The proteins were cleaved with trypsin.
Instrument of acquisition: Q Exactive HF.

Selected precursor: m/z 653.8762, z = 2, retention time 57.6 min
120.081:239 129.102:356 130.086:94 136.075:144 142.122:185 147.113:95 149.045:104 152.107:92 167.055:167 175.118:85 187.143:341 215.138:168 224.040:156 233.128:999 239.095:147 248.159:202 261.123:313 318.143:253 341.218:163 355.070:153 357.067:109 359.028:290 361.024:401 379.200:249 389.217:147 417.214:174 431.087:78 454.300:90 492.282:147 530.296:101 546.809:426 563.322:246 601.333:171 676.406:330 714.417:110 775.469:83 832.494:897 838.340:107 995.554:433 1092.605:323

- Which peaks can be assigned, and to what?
  129.102: y1-H2O
130.086: y1-NH3
136.075: Imm-Y
147.113: y1
187.143: a2
215.138: b2
233.128: PY-CO internal
248.159: y2
261.123: PY internal
318.143: PYG internal
341.218: GVLA internal
379.200: y3
417.214: PYGV internal
492.282: y4
530.296: PYGVL internal
546.809: y10^2
563.322: y5
601.333: PYGVLA internal
676.406: y6
775.469: y7
832.494: y8
995.554: y9
1092.605: y10

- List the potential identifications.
  LTPYGVLALMTK
Match confidence: near certain, 99%

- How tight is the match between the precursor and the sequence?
  From the calculated m/z, 653.8756, an error of +0.9 ppm follows.